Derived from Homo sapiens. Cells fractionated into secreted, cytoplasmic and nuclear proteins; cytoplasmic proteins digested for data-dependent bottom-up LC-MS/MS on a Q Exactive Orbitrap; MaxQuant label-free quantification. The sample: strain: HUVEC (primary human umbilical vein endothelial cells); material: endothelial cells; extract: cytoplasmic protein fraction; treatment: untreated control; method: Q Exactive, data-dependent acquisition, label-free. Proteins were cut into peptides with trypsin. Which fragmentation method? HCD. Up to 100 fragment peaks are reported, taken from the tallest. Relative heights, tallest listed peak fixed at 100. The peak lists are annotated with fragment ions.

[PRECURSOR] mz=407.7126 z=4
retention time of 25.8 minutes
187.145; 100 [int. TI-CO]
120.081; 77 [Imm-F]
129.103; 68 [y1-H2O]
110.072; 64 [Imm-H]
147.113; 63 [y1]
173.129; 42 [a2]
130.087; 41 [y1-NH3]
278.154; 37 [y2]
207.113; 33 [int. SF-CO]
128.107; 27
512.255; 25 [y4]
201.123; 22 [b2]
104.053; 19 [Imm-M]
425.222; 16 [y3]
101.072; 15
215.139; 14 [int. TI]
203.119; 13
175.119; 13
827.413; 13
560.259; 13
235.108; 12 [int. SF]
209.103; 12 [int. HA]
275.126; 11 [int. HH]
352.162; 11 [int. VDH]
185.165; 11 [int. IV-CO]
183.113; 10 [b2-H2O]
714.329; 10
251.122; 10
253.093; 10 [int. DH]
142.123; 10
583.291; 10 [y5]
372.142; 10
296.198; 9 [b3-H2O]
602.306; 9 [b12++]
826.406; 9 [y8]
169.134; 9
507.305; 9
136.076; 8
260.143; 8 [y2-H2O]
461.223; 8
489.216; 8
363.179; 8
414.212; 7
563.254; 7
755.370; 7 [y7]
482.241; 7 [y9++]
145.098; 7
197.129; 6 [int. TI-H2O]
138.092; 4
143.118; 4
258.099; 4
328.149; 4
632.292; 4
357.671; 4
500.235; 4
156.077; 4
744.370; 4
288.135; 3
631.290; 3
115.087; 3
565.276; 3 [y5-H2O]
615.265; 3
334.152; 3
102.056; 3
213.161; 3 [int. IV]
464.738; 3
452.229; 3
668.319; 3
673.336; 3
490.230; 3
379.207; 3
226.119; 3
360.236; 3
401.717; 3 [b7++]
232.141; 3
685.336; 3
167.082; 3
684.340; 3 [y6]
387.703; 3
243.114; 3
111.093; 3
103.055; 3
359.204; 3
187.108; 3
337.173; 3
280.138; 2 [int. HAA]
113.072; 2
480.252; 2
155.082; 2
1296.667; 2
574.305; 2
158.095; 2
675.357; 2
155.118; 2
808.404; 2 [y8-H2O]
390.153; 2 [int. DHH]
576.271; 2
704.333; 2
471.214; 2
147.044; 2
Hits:
1) VTIVDHHAATASFMK	99%
PTMs: none
Elemental formula: C72H114N20O21S
Explained intensity: 70%
Protein match: Nitric oxide synthase 3 (NOS3, P29474)
Location: 415-429
Taxon: Homo sapiens
Observed mass: 1626.821 Da
Order not fixed by the main ion series: V1-T2, I3-H6